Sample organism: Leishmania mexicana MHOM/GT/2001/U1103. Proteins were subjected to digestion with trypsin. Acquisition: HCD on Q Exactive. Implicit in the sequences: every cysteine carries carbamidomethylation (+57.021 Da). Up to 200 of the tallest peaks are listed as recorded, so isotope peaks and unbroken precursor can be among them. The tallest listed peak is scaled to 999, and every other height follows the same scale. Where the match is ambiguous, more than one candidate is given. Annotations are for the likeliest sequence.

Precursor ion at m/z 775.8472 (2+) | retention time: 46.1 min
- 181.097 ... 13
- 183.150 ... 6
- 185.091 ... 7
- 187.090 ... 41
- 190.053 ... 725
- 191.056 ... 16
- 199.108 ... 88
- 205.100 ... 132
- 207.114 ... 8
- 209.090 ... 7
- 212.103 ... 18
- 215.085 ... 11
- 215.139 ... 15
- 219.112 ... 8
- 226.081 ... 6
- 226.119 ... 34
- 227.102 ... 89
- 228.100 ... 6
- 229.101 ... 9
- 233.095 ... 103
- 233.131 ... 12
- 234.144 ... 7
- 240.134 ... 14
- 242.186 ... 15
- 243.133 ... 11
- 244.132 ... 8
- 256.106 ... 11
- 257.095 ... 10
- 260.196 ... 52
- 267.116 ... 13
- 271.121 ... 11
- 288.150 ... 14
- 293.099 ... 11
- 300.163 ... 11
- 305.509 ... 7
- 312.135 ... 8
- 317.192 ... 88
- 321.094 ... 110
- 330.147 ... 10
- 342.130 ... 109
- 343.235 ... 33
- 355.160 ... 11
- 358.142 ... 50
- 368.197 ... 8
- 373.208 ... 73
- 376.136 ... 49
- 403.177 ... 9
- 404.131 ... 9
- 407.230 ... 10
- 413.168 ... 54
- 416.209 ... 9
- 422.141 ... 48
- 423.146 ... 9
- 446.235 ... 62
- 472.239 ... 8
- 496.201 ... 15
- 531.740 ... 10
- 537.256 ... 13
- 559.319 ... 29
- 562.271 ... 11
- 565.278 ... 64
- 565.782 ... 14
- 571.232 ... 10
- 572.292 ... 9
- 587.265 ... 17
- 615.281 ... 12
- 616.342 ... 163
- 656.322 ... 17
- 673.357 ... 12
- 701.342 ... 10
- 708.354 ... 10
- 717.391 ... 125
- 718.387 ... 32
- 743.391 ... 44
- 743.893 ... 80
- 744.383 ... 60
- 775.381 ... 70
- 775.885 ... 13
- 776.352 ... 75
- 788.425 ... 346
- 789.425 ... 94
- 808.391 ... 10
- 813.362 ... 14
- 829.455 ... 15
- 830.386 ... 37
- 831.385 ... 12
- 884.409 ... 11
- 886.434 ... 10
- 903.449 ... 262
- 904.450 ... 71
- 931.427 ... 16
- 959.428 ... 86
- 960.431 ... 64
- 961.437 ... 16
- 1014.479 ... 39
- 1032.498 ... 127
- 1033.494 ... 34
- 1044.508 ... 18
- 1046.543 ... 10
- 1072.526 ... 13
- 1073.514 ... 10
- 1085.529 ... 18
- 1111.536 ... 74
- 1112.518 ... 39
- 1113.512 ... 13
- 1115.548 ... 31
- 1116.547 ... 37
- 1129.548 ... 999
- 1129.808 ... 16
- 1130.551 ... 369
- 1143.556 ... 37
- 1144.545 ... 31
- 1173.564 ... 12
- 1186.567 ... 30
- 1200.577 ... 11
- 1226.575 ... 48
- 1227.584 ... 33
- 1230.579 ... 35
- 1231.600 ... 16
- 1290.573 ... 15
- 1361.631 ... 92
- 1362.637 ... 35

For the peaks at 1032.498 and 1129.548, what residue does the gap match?
The peaks are 97.050 apart, matching proline (P) with residue mass 97.053.

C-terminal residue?
Arginine, written R.

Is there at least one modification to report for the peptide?
Yes, as follows: acetylation on the N-terminus and oxidation on M1.

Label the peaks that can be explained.
317.192 is y3 +AAR | 446.235 is y4 +E | 559.319 is y5 +L | 616.342 is y6 +G | 717.391 is y7 +T | 788.425 is y8 +A | 903.449 is y9 +D | 1032.498 is y10 +E | 1129.548 is y11 +P | 565.278 is y11 2+ | 1361.631 is y13 +MT | 190.053 is b1 +[+42.0106]-M[+15.9949] | 321.094 is b2 +M | 422.141 is b3 +T | 300.163 is y3-NH3 | 1014.479 is y10-H2O | 1111.536 is y11-H2O | 1112.518 is y11-NH3 | 257.095 is b2-CH4SO | 358.142 is b3-CH4SO | 404.131 is b3-H2O | 293.099 is a2 | 181.097 is internal TP-H2O | 199.108 is internal TP | 205.100 is internal MT-CO | 209.090 is internal PE-H2O | 215.085 is internal MT-H2O | 215.139 is internal LE-CO | 227.102 is internal PE | 233.095 is internal MT | 243.133 is internal LE | 312.135 is internal MTP-H2O | 330.147 is internal MTP | 342.130 is internal PED | 413.168 is internal PEDA | 571.232 is internal PEDATG | 191.056 is b1 M+1 | 423.146 is b3 M+1 | 565.782 is y11 2+ M+1 | 789.425 is y8 M+1 | 904.450 is y9 M+1 | 1033.494 is y10 M+1 | 1113.512 is y11-NH3 M+1 | 1130.551 is y11 M+1 | 1362.637 is y13 M+1

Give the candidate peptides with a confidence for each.
- [+42.0106]-M[+15.9949]MTPEDATGLEAAR (0.99)

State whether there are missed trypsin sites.
No missed sites.

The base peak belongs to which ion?
m/z 1129.548 is y11: the last 11 residues (PEDATGLEAAR), charge 1+.

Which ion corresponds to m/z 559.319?
m/z 559.319, ion y5, the last 5 residues (LEAAR), charge 1+.

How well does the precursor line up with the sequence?
Taking 775.8449 as the calculated m/z, the error equals +3.0 ppm.